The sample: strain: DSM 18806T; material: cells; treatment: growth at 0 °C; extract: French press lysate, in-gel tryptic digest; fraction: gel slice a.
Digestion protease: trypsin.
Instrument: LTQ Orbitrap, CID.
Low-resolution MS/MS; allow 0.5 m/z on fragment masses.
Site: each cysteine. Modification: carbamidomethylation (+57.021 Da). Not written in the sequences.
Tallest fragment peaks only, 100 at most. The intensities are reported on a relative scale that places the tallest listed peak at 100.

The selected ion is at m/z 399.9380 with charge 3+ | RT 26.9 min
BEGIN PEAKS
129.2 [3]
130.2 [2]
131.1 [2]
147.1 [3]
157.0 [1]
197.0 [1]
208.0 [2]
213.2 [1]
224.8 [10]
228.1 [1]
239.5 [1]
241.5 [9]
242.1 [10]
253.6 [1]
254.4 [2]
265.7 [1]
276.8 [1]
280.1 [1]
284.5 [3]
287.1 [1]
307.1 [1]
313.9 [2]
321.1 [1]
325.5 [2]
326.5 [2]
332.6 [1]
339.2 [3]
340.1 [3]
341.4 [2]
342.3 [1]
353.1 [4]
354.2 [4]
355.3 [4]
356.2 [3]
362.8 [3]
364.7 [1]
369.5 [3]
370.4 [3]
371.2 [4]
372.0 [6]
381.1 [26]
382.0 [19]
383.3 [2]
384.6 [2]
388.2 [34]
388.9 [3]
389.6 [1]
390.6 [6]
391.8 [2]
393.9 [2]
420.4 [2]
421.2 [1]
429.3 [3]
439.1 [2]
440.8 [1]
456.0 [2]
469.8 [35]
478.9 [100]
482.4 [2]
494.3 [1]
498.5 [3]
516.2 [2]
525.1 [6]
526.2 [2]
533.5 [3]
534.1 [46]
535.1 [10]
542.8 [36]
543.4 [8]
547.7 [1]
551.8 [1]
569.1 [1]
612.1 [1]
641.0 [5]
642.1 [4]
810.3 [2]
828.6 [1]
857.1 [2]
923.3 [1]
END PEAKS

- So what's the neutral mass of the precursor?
  The m/z less the proton mass (1.00728), all multiplied by 3, is 1196.792 Da.

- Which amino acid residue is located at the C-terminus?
  Lysine, symbol K.

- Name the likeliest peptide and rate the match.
    LQVDIIKLKK - 99%

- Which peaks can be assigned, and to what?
  147.1 y1; 242.1 b2; 371.2 y3-17; 372.0 y6(2+); 388.2 y3; 429.3 y7(2+); 469.8 y8-18(2+); 478.9 y8(2+); 534.1 y9-18(2+); 542.8 y9(2+)

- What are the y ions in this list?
  y1, y3, y6, y7, y8 and y9.

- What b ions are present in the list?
  b2.

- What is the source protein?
  3-hydroxyacyl-[acyl-carrier-protein] dehydratase FabZ (fabZ, A0A2T5IKF2), residues 107 to 116.